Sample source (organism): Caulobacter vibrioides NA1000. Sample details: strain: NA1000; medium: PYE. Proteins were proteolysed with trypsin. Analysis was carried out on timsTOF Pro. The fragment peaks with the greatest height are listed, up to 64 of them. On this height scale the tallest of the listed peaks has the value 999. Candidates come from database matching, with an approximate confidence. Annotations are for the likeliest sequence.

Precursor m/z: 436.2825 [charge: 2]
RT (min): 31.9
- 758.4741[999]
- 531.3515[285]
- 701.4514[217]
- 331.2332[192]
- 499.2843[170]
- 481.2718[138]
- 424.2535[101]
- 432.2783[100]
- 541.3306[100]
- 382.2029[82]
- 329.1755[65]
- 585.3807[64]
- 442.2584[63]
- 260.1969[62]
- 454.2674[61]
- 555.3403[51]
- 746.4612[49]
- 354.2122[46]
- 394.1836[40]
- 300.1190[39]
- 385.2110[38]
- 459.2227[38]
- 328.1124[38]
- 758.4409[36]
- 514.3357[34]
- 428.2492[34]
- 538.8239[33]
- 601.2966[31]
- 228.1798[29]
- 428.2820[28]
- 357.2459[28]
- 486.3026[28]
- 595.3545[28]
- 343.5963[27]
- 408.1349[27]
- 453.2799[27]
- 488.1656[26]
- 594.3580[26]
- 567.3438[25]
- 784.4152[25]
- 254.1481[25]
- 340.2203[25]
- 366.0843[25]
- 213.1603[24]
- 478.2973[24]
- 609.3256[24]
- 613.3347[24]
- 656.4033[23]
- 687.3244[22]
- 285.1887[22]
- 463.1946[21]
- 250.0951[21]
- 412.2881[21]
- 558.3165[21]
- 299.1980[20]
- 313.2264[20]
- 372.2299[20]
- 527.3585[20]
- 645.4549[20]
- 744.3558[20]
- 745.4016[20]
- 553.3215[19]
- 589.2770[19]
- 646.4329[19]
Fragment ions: 260.20 y2, 331.23 y3, 432.28 y4, 531.35 y5, 701.45 y7, 758.47 y8, 541.33 b6, 594.36 b7-H2O, 213.16 int(IV)
Putative IDs:
1. LGGIVTALK (99%)
Modifications: none
Theoretical neutral mass: 870.5539 Da
Precursor mass error: -3.9 ppm
Matched intensity: 50%
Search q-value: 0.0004
Organism: Caulobacter vibrioides